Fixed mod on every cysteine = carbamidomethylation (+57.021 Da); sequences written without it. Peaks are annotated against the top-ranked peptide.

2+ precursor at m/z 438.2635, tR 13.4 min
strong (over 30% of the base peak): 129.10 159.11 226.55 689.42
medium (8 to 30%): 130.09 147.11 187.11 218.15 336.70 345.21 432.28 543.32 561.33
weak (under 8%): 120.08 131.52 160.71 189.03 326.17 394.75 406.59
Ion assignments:
m/z 147.11: y1
m/z 218.15: y2
m/z 432.28: y4
m/z 561.33: y5
m/z 689.42: y6
m/z 345.21: y6^2
m/z 394.75: y7^2
m/z 187.11: b2
m/z 129.10: y1-H2O
m/z 130.09: y1-NH3
m/z 543.32: y5-H2O
m/z 336.70: y6-NH3^2
m/z 159.11: a2
ID: SVKETLAK (prob. 0.99)
PTMs: none; Error: +0.1 ppm; Explained intensity: 75%; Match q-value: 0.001; From protein: Methylthioribose-1-phosphate isomerase (mtnA, A0A1M7RUE6); Taxon: Fervidobacterium gondwanense; Observed mass: 874.512 Da

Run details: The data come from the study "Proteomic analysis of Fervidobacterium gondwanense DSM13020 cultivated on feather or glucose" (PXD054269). Source organism: Fervidobacterium gondwanense DSM 13020. The study asks which enzymes thermophilic Fervidobacterium strains use to degrade feather keratin, comparing cells grown on chicken feather or glucose as sole carbon source. This dataset covers the non-keratinolytic strain F. gondwanense DSM 13020, used as a negative control, with both cellular proteome and exoproteome analysed by label-free shotgun proteomics. Experimental condition: strain: DSM 13020; genome: CP126501. The sample was digested using trypsin. Instrument of acquisition: Orbitrap Exploris 480.